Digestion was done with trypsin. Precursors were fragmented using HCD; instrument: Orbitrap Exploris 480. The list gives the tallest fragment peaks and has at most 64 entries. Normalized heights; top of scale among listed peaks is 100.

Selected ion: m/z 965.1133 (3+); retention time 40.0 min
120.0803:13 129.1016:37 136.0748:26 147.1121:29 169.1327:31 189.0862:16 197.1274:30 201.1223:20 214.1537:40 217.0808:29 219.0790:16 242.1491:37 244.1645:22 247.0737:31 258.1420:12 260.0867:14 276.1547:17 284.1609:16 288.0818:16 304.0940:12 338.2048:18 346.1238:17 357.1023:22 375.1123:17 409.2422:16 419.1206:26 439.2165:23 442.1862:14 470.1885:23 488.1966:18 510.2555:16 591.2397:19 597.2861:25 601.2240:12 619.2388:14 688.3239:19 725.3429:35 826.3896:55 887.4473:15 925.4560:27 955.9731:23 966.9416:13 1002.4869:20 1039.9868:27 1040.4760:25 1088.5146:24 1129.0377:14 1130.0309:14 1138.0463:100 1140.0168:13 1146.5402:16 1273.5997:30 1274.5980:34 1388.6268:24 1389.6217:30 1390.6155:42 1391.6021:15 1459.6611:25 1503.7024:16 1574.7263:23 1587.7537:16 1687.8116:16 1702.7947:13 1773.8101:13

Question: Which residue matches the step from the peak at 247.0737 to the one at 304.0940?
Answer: That is a gap of 57.0203, so it matches glycine (G) (residue mass 57.0215).

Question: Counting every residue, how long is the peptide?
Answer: 28 amino acid residues.

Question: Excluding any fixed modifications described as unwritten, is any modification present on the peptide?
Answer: Nope.

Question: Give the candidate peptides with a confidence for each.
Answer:
- MDGDSLPVSAFADKADGQYVTGASAYEK	99%

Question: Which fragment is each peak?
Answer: 120.0803 immonium F, 129.1016 y(1)-H2O, 136.0748 immonium Y, 147.1121 y(1), 169.1327 internal PV-CO, 197.1274 internal PV, 201.1223 internal SL, 219.0790 a(2), 247.0737 b(2), 258.1420 y(2)-H2O, 260.0867 internal GDS, 276.1547 y(2), 284.1609 internal PVS, 288.0818 internal DGD, 304.0940 b(3), 375.1123 internal DGDS, 419.1206 b(4), 439.2165 y(3), 510.2555 y(4), 591.2397 a(6), 597.2861 y(5), 601.2240 b(6)-H2O, 619.2388 b(6), 725.3429 y(7), 826.3896 y(8), 925.4560 y(9), 1039.9868 y(20)++, 1088.5146 y(10), 1129.0377 y(22)-H2O++, 1138.0463 y(22)++, 1140.0168 b(23)-H2O++, 1273.5997 y(12), 1274.5980 y(12) M+1, 1388.6268 y(13), 1389.6217 y(13) M+1, 1390.6155 y(13) M+2, 1459.6611 y(14), 1587.7537 y(15), 1702.7947 y(16), 1773.8101 y(17)

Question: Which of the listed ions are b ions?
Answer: b2, b3, b4 and b6.